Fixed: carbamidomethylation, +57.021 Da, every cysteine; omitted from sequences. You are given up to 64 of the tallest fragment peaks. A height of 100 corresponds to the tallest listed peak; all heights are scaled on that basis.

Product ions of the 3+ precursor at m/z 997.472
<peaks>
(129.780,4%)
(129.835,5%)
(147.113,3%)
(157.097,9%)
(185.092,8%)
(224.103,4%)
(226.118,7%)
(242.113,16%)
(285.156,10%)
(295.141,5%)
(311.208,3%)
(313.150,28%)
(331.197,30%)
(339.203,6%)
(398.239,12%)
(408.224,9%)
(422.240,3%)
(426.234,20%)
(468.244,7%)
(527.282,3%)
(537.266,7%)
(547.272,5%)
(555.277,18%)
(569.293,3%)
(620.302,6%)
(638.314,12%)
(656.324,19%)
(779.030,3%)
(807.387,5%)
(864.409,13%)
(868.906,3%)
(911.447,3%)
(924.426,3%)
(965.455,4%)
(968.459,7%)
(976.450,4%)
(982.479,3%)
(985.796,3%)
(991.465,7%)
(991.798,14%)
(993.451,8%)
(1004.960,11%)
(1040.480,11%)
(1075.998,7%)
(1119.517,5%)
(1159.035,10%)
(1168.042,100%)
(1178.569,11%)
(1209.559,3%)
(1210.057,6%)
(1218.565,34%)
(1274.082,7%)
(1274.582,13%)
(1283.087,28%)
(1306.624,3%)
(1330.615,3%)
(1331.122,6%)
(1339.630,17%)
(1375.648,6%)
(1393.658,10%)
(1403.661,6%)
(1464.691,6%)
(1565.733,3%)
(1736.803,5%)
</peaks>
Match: SPGALETPSAAGSQGNTASQGKEGPYSEPSK, 0.99
Modified residues: none; Elemental formula: C124H196N36O50; Explained intensity: 95%; Source protein: PALM2-AKAP2 fusion protein (PALM2AKAP2, Q9Y2D5); Protein positions: 624-654; Precursor neutral mass: 2989.394 Da; Residues whose order the peaks leave open: S13-Q14, G15-N16, G21-K22, P25-Y26, S27-E28, P29-S30
Identified fragments: y1 147.11, a2 157.10, b2 185.09, b3-H2O 224.10, internal-PGA 226.12, b3 242.11, a4 285.16, b4-H2O 295.14, b4 313.15, y3 331.20, internal-PGAL 339.20, a5 398.24, b5-H2O 408.22, b5 426.23, internal-PGALE 468.24, a6 527.28, b6-H2O 537.27, y5 547.27, b6 555.28, internal-PGALET 569.29, b7-H2O 638.31, b7 656.32, y7 807.39, y8 864.41, y17++ 868.91, b10 911.45, y18-NH3++ 924.43, y30+++ 968.46, y19++ 976.45, b11 982.48, p-H2O+++ 991.47, p-NH3+++ 991.80, y9 993.45, y20++ 1004.96, y21++ 1040.48, y22++ 1076.00, y23++ 1119.52, y24-H2O++ 1159.04, y24++ 1168.04, y11 1178.57, y25-H2O++ 1209.56, y25-NH3++ 1210.06, y25++ 1218.57, y26-H2O++ 1274.08, y26-NH3++ 1274.58, y26++ 1283.09, y12 1306.62, b28++ 1330.62, y27-NH3++ 1331.12, y27++ 1339.63, y13-H2O 1375.65, y13 1393.66, y29++ 1403.66, y14 1464.69, y15 1565.73, y17 1736.80

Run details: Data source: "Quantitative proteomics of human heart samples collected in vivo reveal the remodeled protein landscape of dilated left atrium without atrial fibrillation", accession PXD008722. Species sampled: Homo sapiens. Sample conditions: material: right atrium biopsy; clinical group: mitral valve regurgitation; fraction: 7. Peptides were produced with trypsin as the protease. How were the spectra acquired? On Q Exactive, using HCD.